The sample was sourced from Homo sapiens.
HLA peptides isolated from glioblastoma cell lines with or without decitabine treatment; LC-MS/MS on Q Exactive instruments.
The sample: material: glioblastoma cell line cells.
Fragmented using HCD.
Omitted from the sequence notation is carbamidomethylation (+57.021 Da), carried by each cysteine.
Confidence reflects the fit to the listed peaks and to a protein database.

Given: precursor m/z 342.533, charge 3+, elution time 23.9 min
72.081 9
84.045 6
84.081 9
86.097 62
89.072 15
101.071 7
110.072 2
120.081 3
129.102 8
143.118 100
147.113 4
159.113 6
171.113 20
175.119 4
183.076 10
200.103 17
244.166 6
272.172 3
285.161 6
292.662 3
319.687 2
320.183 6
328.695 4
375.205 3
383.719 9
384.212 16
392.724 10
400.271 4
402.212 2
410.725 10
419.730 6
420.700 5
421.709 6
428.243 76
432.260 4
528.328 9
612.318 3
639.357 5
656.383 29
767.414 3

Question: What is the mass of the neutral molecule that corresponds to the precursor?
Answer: 1024.577 Da; that is (m/z − 1.00728) times 3.

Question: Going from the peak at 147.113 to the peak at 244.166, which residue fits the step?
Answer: Subtraction gives 97.053, which matches the residue mass of proline (P) (97.053).

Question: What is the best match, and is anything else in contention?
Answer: GLAQQQRPK 99%

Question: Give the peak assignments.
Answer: 147.113 y1; 244.166 y2; 528.328 y4; 656.383 y5; 328.695 y5^2; 392.724 y6^2; 428.243 y7^2; 171.113 b2; 129.102 y1-H2O; 639.357 y5-NH3; 320.183 y5-NH3^2; 767.414 y6-NH3; 384.212 y6-NH3^2; 419.730 y7-NH3^2; 143.118 a2; 200.103 int(AQ); 84.045 imm. Q-NH3; 84.081 imm. K-NH3; 86.097 imm. L/I; 101.071 imm. Q

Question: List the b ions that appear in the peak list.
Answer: b2.

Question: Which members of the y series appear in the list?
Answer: y1, y2, y4, y5, y6 and y7.